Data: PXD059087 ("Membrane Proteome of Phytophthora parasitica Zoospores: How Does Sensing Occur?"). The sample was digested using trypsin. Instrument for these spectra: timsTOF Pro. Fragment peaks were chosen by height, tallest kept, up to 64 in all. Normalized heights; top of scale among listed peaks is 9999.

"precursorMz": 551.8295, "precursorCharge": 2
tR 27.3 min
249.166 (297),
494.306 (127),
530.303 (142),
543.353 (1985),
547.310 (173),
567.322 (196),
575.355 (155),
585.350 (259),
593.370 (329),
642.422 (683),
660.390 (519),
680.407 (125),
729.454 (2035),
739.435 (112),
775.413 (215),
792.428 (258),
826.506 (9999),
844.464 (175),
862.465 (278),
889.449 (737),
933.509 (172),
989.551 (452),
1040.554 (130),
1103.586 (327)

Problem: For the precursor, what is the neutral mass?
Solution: From (m/z − 1.00728) × 2 we get 1101.644 Da.

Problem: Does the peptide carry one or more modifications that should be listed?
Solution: No, there is none to report.

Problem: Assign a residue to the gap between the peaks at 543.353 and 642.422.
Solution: Gap of 99.069 observed, consistent with residue mass 99.068 for valine (V).

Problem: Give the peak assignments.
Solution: 543.353 [y5], 642.422 [y6], 729.454 [y7], 826.506 [y8], 593.370 [int. PSVPIV]

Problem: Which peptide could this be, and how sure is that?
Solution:
1) LYPSVPIVSK (prob. 99%)

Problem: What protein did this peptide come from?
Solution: Cytochrome P450 86A2 (AM587_10013168, A0A0W8BZP8), residues 450 to 459 (not unique: other genes encoding it, 4).

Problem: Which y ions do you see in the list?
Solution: y5, y6, y7 and y8.

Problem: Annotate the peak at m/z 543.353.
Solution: m/z 543.353 is y5: the last 5 residues (PIVSK), charge 1+.